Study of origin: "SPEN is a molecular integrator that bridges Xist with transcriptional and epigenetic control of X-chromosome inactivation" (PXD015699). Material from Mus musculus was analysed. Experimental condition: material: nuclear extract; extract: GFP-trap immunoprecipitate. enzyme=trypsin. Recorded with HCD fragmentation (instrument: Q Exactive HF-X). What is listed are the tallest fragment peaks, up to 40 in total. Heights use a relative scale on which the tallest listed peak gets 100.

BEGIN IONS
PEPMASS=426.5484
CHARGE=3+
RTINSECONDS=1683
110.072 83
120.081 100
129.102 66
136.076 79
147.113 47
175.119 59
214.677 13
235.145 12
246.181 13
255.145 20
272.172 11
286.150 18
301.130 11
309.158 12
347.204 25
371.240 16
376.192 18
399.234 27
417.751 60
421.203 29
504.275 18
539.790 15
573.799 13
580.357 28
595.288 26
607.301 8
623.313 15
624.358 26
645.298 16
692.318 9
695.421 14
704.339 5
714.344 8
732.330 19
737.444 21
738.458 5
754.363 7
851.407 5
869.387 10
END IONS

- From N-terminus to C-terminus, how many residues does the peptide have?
  The peptide is 10 residues long.

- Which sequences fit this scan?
  MDRELSHYVK
Certainty: 0.99
Also possible: none

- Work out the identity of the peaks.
  147.113: y1 | 246.181: y2 | 573.799: y9^2 | 645.298: b5 | 732.330: b6 | 869.387: b7 | 129.102: y1-H2O | 704.339: a6 | 399.234: int. REL | 110.072: imm H | 136.076: imm Y

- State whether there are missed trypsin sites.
  Number missed: 1, directly after R3.